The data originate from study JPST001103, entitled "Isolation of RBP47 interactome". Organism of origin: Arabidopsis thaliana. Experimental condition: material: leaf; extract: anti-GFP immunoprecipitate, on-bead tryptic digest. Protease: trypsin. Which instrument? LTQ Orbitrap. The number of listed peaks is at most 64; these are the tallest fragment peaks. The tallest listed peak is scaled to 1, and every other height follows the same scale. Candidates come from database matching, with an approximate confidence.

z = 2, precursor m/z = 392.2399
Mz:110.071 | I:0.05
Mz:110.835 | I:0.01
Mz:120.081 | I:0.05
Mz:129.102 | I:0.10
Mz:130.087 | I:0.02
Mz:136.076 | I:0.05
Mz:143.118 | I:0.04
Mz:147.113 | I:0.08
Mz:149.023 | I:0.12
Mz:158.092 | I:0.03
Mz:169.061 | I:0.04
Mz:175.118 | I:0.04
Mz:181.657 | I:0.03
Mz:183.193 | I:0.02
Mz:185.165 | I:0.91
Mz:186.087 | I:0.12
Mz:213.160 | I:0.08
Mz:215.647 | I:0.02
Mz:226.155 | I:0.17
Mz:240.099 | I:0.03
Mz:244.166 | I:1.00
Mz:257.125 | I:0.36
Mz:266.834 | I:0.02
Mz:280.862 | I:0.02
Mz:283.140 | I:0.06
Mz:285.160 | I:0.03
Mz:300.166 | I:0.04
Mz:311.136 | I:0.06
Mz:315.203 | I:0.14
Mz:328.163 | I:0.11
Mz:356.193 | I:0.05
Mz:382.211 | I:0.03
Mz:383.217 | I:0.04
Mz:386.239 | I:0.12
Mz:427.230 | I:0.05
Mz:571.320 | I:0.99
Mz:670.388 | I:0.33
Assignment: LVGQAAPK (prob. 99%)
Modifications: none | Precursor mass error: +0.3 ppm | Bond coverage: 6 of 7 | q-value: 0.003 | From protein: Probable nucleolar protein 5-2 (NOP5-2, Q9MAB3) | Species: Arabidopsis thaliana | Neutral mass: 782.465 Da
Interpreted peaks: 129.102: y1-H2O | 130.087: y1-NH3 | 147.113: y1 | 158.092: GQ-CO internal | 185.165: a2 | 186.087: GQ internal | 213.160: b2 | 226.155: y2-H2O | 244.166: y2 | 257.125: GQA internal | 315.203: y3 | 328.163: GQAA internal | 356.193: VGQA internal | 386.239: y4 | 571.320: y6 | 670.388: y7